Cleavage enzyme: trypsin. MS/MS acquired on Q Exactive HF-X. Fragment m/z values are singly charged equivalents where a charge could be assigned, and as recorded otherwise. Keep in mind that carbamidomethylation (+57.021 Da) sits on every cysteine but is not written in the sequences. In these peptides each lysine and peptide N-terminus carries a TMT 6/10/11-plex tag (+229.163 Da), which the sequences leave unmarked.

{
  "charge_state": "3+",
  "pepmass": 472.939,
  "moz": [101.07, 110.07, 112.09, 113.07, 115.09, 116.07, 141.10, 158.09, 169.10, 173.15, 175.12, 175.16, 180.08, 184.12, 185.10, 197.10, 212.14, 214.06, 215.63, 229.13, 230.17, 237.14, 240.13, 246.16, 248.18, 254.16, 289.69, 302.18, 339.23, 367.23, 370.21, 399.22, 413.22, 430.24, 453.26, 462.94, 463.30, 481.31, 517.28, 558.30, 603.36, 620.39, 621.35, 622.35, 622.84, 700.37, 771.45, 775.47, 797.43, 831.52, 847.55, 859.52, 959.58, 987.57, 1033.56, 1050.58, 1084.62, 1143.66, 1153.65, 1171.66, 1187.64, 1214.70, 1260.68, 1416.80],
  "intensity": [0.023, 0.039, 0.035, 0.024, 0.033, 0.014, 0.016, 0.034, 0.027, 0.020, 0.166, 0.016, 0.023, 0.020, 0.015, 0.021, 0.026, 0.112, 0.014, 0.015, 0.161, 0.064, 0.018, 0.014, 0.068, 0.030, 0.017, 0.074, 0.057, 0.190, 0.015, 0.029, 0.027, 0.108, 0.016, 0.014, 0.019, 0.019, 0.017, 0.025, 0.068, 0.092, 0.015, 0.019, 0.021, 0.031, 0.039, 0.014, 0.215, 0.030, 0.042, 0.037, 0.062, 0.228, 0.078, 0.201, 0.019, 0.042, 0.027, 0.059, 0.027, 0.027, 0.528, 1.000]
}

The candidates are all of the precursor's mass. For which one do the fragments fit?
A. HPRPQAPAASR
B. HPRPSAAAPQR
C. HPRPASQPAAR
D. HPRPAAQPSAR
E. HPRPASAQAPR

Answer: D
Ion types: b and y; matched: 9 for A, 8 for B, 10 for C, 16 for D and 8 for E.

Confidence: 0.99
Fragment ions:
| m/z | ion |
|---|---|
| 101.07 | Imm-Q |
| 110.07 | Imm-H |
| 112.09 | Imm-R-NH3 |
| 141.10 | PA-CO internal |
| 158.09 | y1-NH3 |
| 169.10 | PA internal |
| 175.12 | y1 |
| 184.12 | b1²⁺ |
| 215.63 | y4²⁺ |
| 229.13 | y2-NH3 |
| 230.17 | cleaved tag |
| 240.13 | PAA internal |
| 246.16 | y2 |
| 254.16 | PR internal |
| 302.18 | b3-NH3²⁺ |
| 339.23 | a1 |
| 367.23 | b1 |
| 399.22 | y8²⁺ |
| 413.22 | y4-NH3 |
| 430.24 | y4 |
| 517.28 | y10-NH3²⁺ |
| 558.30 | y5 |
| 603.36 | b3-NH3 |
| 620.39 | b3 |
| 621.35 | PRPAAQ internal |
| 700.37 | y7 |
| 771.45 | b5-NH3 |
| 797.43 | y8 |
| 831.52 | a6 |
| 859.52 | b6 |
| 959.58 | a7 |
| 987.57 | b7 |
| 1033.56 | y10-NH3 |
| 1050.58 | y10 |
| 1084.62 | b8 |
| 1143.66 | a9 |
| 1153.65 | b9-H2O |
| 1171.66 | b9 |
| 1416.80 | precursor |